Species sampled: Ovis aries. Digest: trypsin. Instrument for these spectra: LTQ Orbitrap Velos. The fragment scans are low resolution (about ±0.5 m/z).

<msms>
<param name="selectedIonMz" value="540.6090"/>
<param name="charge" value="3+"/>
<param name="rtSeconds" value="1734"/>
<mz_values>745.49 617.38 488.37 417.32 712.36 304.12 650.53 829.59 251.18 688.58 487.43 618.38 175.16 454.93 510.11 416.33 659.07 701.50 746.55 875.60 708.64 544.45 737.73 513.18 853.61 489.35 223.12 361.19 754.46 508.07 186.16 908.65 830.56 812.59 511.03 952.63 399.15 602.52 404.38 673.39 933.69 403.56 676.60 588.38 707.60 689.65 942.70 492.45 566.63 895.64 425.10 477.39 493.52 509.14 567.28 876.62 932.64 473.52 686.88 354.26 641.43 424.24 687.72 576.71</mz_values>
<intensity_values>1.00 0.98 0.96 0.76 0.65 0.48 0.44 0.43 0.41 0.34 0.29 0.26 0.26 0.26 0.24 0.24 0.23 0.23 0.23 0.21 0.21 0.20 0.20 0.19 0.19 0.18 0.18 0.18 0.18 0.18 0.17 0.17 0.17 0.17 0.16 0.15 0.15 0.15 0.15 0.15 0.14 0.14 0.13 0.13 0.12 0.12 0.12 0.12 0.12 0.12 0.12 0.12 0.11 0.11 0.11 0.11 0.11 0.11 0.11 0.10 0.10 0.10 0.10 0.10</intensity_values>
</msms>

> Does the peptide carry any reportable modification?
No, nothing to report.

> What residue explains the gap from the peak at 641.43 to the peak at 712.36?
The spacing of 70.93 matches alanine (A), whose residue mass is 71.04.

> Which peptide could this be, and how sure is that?
GKVGGNAGAYGAEALER
Estimated confidence: 99%
Close rivals: nothing close

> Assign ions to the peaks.
175.16 -> y1, 186.16 -> b2, 304.12 -> y2, 417.32 -> y3, 454.93 -> y8^2, 488.37 -> y4, 489.35 -> y4 M+1, 602.52 -> b14^2 or y12-18^2, 617.38 -> y5, 618.38 -> y5 M+1, 641.43 -> b8, 659.07 -> b15^2, 688.58 -> y6, 689.65 -> y6 M+1, 712.36 -> b9, 745.49 -> y7, 746.55 -> y7 M+1, 875.60 -> b10, 876.62 -> b10 M+1, 908.65 -> y8, 932.64 -> b11

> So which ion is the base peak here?
m/z 745.49 is due to y7, that is, the last 7 residues (GAEALER), charge 1+.

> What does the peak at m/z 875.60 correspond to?
mz=875.60; ion=b10; description=the first 10 residues (GKVGGNAGAY), charge 1+